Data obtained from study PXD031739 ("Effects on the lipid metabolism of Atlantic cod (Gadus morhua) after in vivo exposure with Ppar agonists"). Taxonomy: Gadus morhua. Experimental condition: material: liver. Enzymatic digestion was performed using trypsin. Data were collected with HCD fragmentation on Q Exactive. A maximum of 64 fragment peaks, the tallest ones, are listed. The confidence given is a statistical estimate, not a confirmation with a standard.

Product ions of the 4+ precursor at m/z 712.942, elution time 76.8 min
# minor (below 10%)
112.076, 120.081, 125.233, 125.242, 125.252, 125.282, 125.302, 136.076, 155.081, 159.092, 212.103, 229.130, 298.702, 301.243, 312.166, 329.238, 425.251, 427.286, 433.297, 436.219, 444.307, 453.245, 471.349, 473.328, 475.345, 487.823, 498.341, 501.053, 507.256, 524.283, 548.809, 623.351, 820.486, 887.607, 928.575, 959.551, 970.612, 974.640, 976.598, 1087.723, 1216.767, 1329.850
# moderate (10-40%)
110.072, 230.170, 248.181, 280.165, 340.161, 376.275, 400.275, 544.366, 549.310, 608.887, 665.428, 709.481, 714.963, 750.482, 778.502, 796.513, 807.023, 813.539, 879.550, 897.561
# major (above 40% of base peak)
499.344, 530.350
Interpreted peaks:
- b3, 499.344
- y3, 530.350
- int(PGGQ), 340.161
- y10^2, 750.482
- intact tag, 230.170
- b2, 400.275
- b5, 709.481
- b7, 897.561
- y8^2, 665.428
- y1, 376.275
- y9^2, 714.963
- b7-H2O, 879.550
- y7^2, 608.887
- b6-H2O, 778.502
- b6, 796.513
- y11^2, 807.023
- y6^2, 544.366
- y5^2, 487.823
- b1, 329.238
- int(PGGQIA), 524.283
- y5, 974.640
- a3, 471.349
- int(PGG), 212.103
- int(PGGQI), 453.245
- y4^2, 444.307
- y15^2, 976.598
- int(PG), 155.081
- y7, 1216.767
- y8, 1329.850
- y6, 1087.723
- y4, 887.607
- y2, 433.297
- a1, 301.243
Candidate sequences:
  (tmt)-VAVPLSTPGGQIAVLELSK(tmt)PGK(tmt) (confidence 99%)
Modifications: a TMT 6/10/11-plex tag on the N-terminus, a TMT 6/10/11-plex tag on K19 and a TMT 6/10/11-plex tag on K22; Bonds covered: 17 of 21; Taxon: Gadus morhua; Measured neutral mass: 2847.739 Da; Order not shown by the fragments: P4-L5, P8-Q11